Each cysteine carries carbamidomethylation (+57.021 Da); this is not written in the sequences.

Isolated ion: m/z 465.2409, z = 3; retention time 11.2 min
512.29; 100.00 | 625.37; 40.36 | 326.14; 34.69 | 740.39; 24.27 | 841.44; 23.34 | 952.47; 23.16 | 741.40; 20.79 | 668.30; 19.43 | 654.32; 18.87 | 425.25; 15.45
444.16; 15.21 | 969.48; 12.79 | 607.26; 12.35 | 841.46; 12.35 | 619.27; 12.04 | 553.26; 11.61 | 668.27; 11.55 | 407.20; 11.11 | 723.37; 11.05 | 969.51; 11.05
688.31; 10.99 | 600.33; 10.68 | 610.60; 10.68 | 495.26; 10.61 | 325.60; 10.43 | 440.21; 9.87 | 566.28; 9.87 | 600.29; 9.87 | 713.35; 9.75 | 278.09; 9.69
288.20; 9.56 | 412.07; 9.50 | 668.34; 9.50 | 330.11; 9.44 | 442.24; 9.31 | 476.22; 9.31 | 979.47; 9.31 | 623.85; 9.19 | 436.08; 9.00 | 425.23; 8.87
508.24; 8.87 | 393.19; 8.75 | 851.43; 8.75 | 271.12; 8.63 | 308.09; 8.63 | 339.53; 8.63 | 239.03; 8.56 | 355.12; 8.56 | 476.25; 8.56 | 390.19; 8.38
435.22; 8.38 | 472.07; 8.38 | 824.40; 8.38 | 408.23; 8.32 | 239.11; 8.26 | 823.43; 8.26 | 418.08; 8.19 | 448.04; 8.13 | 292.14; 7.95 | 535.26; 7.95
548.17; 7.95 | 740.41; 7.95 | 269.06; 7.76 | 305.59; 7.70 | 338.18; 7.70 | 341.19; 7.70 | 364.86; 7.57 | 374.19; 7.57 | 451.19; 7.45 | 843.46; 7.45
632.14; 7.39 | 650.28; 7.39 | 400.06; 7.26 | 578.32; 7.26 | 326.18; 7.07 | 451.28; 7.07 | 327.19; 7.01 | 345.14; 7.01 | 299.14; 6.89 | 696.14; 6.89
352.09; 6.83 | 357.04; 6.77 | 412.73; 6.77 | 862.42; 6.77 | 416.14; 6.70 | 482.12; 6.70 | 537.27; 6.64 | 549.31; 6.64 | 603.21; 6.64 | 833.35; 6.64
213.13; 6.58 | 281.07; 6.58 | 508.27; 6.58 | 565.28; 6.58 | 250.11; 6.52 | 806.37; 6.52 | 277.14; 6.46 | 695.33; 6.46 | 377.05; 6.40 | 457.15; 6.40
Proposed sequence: THSVQTDLSHLR
Posterior probability: 99%
PTMs: none; Calculated mass: 1392.7110 Da; Cleavage: one end was not made by the enzyme
Assigned peaks:
  213.13 y3++
  239.11 b2
  277.14 b5++
  288.20 y2
  326.14 b3
  345.14 internal QTD
  407.20 b4-H2O
  408.23 y3-NH3
  425.25 y3
  476.22 b9-H2O++
  476.25 y8-H2O++
  495.26 y4-NH3
  512.29 y4
  535.26 b5-H2O
  553.26 b5
  578.32 y10++
  625.37 y5
  654.32 b6
  723.37 y6-NH3
  740.41 y6
  823.43 y7-H2O
  841.46 y7
  952.47 y8-NH3
  969.51 y8

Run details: Recorded for this sample: organism: Macaca fascicularis; material: sperm. The peptides result from digestion with trypsin. Data acquired on timsTOF Pro.